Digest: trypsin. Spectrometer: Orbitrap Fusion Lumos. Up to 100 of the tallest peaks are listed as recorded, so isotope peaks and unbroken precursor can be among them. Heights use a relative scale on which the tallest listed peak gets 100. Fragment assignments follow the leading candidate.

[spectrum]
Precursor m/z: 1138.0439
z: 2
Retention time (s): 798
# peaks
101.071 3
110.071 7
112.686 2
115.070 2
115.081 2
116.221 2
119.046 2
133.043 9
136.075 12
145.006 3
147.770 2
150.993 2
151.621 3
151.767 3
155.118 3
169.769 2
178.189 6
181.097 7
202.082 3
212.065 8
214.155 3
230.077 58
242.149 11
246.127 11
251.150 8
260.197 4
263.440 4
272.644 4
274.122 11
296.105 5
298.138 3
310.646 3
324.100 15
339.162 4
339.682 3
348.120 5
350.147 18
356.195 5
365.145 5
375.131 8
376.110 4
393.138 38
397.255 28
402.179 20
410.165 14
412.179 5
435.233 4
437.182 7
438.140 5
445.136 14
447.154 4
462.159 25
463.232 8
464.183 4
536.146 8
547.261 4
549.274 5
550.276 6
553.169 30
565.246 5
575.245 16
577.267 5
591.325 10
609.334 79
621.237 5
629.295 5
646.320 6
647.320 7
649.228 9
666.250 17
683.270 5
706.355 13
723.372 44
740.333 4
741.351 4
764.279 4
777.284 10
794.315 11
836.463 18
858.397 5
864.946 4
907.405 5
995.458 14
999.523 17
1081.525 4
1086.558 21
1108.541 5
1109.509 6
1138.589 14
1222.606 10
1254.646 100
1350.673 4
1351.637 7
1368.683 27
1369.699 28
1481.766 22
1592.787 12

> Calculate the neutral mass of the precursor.
2274.073 Da [(m/z − 1.00728) × 2].

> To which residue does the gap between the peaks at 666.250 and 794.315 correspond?
The gap comes to 128.065. The residue that fits is glutamine (Q), residue mass 128.059.

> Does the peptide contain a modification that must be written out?
The answer is yes: carbamidomethylation on C4.

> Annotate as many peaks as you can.
- 260.197: y2
- 397.255: y3
- 609.334: y5
- 723.372: y6
- 836.463: y7
- 999.523: y8
- 1086.558: y9
- 1254.646: y11
- 1368.683: y12
- 1481.766: y13
- 230.077: b2
- 393.138: b3
- 553.169: b4
- 666.250: b5
- 794.315: b6
- 907.405: b7
- 591.325: y5-H2O
- 706.355: y6-NH3
- 1350.673: y12-H2O
- 1592.787: y14-NH3
- 212.065: b2-H2O
- 375.131: b3-H2O
- 376.110: b3-NH3
- 536.146: b4-NH3
- 649.228: b5-NH3
- 777.284: b6-NH3
- 202.082: a2
- 365.145: a3
- 214.155: internal LQ-CO
- 242.149: internal LQ
- 246.127: internal C[Carbamidomethyl]L-CO
- 251.150: internal HL
- 274.122: internal C[Carbamidomethyl]L
- 296.105: internal YC[Carbamidomethyl]-CO
- 324.100: internal YC[Carbamidomethyl]
- 350.147: internal PDH
- 356.195: internal QIN
- 402.179: internal C[Carbamidomethyl]LQ
- 437.182: internal YC[Carbamidomethyl]L
- 438.140: internal NYC[Carbamidomethyl]
- 463.232: internal PDHL
- 565.246: internal YC[Carbamidomethyl]LQ
- 646.320: internal PASYIN
- 101.071: imm Q
- 110.071: imm H
- 133.043: imm C(cam)
- 136.075: imm Y

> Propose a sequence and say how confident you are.
DNYC[Carbamidomethyl]LQINPASYINPDHLK (prob. 0.99)

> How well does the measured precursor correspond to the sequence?
The expected m/z is 1138.0442, making the error -0.3 ppm.